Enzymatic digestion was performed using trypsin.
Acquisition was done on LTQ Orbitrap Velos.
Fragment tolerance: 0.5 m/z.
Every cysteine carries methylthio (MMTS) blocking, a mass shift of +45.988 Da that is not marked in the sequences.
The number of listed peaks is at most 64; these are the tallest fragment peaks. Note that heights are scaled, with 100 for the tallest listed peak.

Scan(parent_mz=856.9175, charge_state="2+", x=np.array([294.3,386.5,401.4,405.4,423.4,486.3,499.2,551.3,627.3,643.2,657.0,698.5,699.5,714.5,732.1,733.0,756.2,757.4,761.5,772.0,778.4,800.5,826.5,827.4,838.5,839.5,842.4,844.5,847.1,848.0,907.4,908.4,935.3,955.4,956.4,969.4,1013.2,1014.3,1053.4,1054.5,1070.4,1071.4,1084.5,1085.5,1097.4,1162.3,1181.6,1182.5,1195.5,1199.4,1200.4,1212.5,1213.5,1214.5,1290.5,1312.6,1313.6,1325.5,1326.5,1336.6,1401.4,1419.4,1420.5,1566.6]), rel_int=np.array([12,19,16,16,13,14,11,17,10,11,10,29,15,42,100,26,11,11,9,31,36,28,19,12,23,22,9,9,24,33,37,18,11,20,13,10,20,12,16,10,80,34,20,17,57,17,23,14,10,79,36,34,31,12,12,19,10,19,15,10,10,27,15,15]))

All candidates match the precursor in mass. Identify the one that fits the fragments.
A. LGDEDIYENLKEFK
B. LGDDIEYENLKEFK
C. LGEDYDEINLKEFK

B. The b and y ion matches total 15 for A, 19 for B and 11 for C.

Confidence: 90%
Annotated peaks:
- 486.3: a5
- 551.3: y4
- 643.2: b6
- 657.0: y10^2
- 714.5: y11^2
- 772.0: y12^2
- 778.4: y6
- 800.5: y13^2
- 848.0: precursor-H2O^2
- 907.4: y7
- 908.4: y7 iso1
- 935.3: b8
- 1053.4: y8-NH3
- 1054.5: y8-NH3 iso1
- 1070.4: y8
- 1071.4: y8 iso1
- 1162.3: b10
- 1199.4: y9
- 1200.4: y9 iso1
- 1290.5: b11
- 1312.6: y10
- 1313.6: y10 iso1
- 1401.4: b12-H2O
- 1419.4: b12
- 1420.5: b12 iso1
- 1566.6: b13